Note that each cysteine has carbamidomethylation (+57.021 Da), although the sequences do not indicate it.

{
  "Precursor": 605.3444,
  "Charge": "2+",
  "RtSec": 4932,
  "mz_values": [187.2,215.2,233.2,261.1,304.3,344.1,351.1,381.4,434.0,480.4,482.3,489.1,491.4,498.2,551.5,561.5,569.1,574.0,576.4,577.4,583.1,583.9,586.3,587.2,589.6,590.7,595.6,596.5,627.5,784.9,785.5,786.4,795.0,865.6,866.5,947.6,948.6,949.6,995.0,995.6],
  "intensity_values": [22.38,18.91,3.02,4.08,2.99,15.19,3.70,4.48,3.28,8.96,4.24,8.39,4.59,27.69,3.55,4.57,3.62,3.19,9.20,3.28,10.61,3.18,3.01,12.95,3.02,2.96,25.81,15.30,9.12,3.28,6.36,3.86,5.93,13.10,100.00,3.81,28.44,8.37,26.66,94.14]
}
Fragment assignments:
ion	m/z
y(3)	381.4
y(4)	480.4
y(5)	627.5
y(8)	866.5
y(8)++	434.0
y(9)	995.6
y(9)++	498.2
b(2)	215.2
b(3)	344.1
a(2)	187.2
Match: TIEPAAFVLDK(+6.02)
Estimated confidence: 0.99
PTMs: a heavy SILAC label on K11
Elemental formula: C50[13C]6H90N12O17
Mass error: -0.5 ppm
Backbone bonds with an ion: 5 of 10
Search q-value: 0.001
Measured neutral mass: 1208.674 Da

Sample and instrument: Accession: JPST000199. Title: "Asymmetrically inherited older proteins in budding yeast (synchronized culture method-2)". Origin (species): Saccharomyces cerevisiae. The study seeks yeast proteins whose older copies are preferentially retained by mother cells at division, which may contribute to replicative aging. Virgin G1 cells were grown through one synchronized cycle while newly synthesized proteins were labelled with stable-isotope amino acids; mother and daughter cells were then separated and their proteomes analysed in three datasets, each fractionated. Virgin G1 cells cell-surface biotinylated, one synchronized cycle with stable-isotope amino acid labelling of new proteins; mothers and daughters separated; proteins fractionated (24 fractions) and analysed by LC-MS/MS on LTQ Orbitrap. Recorded for this sample: run type: fraction series; material: daughter cells; time: one synchronized cell cycle from virgin G1 cells; fraction: 4. Proteins were digested with trypsin. The instrument used was LTQ Orbitrap. Fragment masses are of low resolution, good to about 0.5 m/z.